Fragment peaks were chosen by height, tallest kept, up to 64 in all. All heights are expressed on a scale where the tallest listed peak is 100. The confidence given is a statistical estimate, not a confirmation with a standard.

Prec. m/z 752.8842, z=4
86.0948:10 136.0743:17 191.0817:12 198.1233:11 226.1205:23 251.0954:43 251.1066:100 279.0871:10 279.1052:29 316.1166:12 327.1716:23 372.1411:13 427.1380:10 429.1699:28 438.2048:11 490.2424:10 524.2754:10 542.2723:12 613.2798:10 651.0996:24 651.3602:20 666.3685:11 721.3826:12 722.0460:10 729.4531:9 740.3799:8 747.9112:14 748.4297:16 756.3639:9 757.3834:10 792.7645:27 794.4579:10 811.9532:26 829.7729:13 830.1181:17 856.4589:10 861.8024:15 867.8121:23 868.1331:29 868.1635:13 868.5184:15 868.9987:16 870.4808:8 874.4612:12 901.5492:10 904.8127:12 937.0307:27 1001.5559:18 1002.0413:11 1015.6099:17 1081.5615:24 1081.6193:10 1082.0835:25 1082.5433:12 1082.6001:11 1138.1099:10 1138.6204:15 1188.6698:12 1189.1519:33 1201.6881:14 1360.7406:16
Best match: DYEPQTIC[+57.0215]EHLQYLFALLQNSNRR
How sure: 0.90
Lower-ranked matches: -
Precursor error: +15.5 ppm | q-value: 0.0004 | Protein's organism: Homo sapiens | Residues whose order the peaks leave open: D1-Y2, P4-Q5, H10-L11, Y13-R24
Matched peaks: 86.0948 = L/I immonium, 136.0743 = Y immonium, 251.1066 = a2, 279.1052 = b2, 327.1716 = internal PQT, 651.0996 = y21^4, 721.3826 = y17^3, 747.9112 = y12^2, 757.3834 = y6-NH3, 792.7645 = y19^3, 811.9532 = y13^2, 867.8121 = y21^3, 870.4808 = y7-NH3, 937.0307 = y15^2, 1001.5559 = y16^2, 1081.5615 = y17^2, 1138.1099 = y18^2, 1138.6204 = y18^2 iso1

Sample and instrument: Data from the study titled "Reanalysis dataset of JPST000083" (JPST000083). The sample was obtained from Homo sapiens. Cleaved with trypsin. Instrument for these spectra: TripleTOF 5600.